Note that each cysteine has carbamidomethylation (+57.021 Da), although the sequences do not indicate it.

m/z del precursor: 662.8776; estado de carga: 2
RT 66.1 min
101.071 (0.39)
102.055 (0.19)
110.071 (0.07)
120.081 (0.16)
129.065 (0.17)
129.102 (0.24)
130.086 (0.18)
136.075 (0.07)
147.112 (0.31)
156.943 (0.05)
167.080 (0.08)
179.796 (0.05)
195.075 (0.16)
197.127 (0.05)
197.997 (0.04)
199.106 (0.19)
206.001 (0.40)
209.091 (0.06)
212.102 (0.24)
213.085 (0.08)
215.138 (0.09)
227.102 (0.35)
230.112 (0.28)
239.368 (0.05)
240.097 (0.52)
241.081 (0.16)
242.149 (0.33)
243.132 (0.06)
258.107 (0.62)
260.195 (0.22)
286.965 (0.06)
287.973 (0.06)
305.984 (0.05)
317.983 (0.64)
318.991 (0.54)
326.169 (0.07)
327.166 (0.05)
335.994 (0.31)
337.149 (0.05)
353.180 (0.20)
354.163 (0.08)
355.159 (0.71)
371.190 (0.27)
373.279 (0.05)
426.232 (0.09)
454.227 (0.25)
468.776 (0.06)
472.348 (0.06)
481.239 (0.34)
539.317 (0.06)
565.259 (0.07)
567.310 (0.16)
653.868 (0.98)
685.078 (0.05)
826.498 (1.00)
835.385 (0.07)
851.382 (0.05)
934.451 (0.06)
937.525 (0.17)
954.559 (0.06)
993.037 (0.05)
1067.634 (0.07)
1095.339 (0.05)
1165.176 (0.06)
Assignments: 147.112 [y1] | 260.195 [y2] | 373.279 [y3] | 472.348 [y4] | 826.498 [y7] | 954.559 [y8] | 1067.634 [y9] | 258.107 [b2] | 371.190 [b3] | 129.102 [y1-18] | 130.086 [y1-17] | 937.525 [y8-17] | 468.776 [y8-18^2] | 240.097 [b2-18] | 241.081 [b2-17] | 353.180 [b3-18] | 354.163 [b3-17] | 481.239 [b4-18] | 835.385 [b7-18] | 934.451 [b8-18] | 101.071 [a1] | 230.112 [a2] | 653.868 [prec-18^2] | 199.106 [internal-PE-28] | 209.091 [internal-PE-18] | 215.138 [internal-EI-28] | 227.102 [internal-PE] | 242.149 [internal-IQ] | 243.132 [internal-EI] | 337.149 [internal-QPE-18] | 355.159 [internal-QPE] | 454.227 [internal-PEQV] | 567.310 [internal-PEQVL] | 102.055 [E immonium]
First choice: QEIQPEQVLLK
Conf.: confident
Elemental formula: C59H101N15O19
Intensity explained: 69%
Bonds covered: 7 of 10
Species: Brugia malayi

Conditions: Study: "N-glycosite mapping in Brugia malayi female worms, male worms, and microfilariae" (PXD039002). The sample is from Brugia malayi. The sample: material: whole worms; time: adult female; treatment: PNGase F deglycosylation in 18O water; extract: total tryptic peptides (no enrichment). Proteins were cut into peptides with trypsin. These are HCD spectra acquired on Q Exactive.